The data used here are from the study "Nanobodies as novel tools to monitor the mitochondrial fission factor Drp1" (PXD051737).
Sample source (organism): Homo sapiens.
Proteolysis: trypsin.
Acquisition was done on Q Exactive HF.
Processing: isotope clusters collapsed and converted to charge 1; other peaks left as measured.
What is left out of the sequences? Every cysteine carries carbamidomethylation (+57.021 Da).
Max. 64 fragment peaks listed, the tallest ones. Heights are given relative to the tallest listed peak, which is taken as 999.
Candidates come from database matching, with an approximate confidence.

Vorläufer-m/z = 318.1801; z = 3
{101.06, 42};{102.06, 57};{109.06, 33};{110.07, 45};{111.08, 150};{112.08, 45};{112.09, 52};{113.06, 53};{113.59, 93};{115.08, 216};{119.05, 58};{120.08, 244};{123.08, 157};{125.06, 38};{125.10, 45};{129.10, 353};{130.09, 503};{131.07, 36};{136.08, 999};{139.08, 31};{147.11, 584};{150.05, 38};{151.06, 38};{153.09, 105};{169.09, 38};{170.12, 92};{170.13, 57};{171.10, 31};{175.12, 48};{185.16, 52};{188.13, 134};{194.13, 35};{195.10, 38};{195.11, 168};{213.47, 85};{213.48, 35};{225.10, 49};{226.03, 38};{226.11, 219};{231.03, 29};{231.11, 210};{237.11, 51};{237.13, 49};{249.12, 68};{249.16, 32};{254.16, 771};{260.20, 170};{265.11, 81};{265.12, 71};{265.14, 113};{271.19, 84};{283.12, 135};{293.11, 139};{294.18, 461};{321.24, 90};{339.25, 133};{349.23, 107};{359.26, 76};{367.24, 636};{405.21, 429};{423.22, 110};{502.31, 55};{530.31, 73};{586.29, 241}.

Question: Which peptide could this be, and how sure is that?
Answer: RPIYEFK (confidence 98%)

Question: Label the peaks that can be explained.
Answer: 102.06 = imm(E) | 112.09 = imm(R-NH3) | 120.08 = imm(F) | 129.10 = y1-H2O | 130.09 = y1-NH3 | 136.08 = imm(Y) | 147.11 = y1 | 175.12 = b3-H2O++ | 237.13 = b2-NH3 | 254.16 = b2 | 265.12 = int(YE-CO) | 293.11 = int(YE) | 294.18 = y2 | 339.25 = a3 | 349.23 = b3-H2O | 367.24 = b3 | 405.21 = y3-H2O | 423.22 = y3 | 502.31 = a4 | 530.31 = b4 | 586.29 = y4

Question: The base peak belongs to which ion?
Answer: What appears at m/z 136.08 is imm(Y), namely the immonium ion of tyrosine.

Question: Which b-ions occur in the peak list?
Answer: b2, b3 and b4.

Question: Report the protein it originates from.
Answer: BTB/POZ domain-containing protein KCTD7 (KCTD7, Q96MP8), residues 279 to 285.